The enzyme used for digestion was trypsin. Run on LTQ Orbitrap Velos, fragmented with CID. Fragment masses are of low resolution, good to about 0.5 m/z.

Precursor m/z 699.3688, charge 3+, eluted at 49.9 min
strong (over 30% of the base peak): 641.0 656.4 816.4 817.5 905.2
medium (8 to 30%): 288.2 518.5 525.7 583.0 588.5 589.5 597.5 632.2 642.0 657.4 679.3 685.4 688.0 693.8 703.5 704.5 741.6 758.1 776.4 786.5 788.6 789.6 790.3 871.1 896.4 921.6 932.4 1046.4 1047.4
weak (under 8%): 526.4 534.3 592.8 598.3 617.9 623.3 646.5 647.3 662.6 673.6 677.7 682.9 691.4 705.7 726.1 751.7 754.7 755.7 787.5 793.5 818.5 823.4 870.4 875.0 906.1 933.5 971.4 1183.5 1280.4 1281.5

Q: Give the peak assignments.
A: y2 (288.2), y4 (518.5), y7 (932.4), y8 (1046.4), y9 (1183.5), y10 (1280.4), y10 2+ (641.0), y13 2+ (754.7), b4 (646.5), b5 (703.5), b6 (816.4), b8 2+ (525.7), b9 2+ (583.0), b12 2+ (790.3), b14 2+ (905.2), b5-H2O (685.4), b10-H2O 2+ (688.0), a6 (788.6), parent-H2O 3+ (693.8), b6 isotope (817.5), y7 isotope (933.5), y8 isotope (1047.4), y10 isotope (1281.5)

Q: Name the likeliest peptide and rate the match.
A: (tmt)-IFVGGIPHNC(nem)GETELR [high]

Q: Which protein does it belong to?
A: DAZ-associated protein 1 (Dazap1, Q9JII5), residues 115 to 130.

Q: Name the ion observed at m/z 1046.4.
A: Peak at m/z 1046.4, assigned y8: the last 8 residues (NCGETELR), charge 1+.

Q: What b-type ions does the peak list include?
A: b4, b5, b6, b8, b9, b12 and b14.